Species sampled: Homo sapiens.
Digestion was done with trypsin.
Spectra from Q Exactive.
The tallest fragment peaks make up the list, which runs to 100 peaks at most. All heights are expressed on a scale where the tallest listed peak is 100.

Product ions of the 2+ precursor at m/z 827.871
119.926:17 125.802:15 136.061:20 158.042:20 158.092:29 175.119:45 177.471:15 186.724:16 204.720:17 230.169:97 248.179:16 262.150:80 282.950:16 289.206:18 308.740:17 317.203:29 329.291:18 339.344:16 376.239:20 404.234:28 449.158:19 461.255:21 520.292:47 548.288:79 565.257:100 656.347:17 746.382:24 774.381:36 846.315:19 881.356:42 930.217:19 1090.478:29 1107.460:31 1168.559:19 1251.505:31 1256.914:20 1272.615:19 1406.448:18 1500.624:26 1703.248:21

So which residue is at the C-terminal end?
Arginine, symbol R.

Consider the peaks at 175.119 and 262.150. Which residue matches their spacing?
The gap comes to 87.031. The residue that fits is serine (S), residue mass 87.032.

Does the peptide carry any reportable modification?
The answer is yes: a TMT 6/10/11-plex tag on the N-terminus.

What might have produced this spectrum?
1) (tmt)-SSGSPEGGSDSSESR (confidence 0.99)

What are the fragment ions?
158.09: y(1)-NH3+
175.12: y(1)+
230.17: intact tag
262.15: y(2)+
289.21: a(1)+
317.20: b(1)+
376.24: a(2)+
404.23: b(2)+
461.26: b(3)+
520.29: a(4)+
548.29: b(4)+
565.26: y(5)+
746.38: a(6)+
774.38: b(6)+
881.36: y(9)+
1090.48: b(10)+
1107.46: y(11)+
1251.51: y(13)+

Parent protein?
E3 ubiquitin-protein ligase HECTD1 (HECTD1, Q9ULT8), residues 707 to 721.

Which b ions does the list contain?
b1, b2, b3, b4, b6 and b10.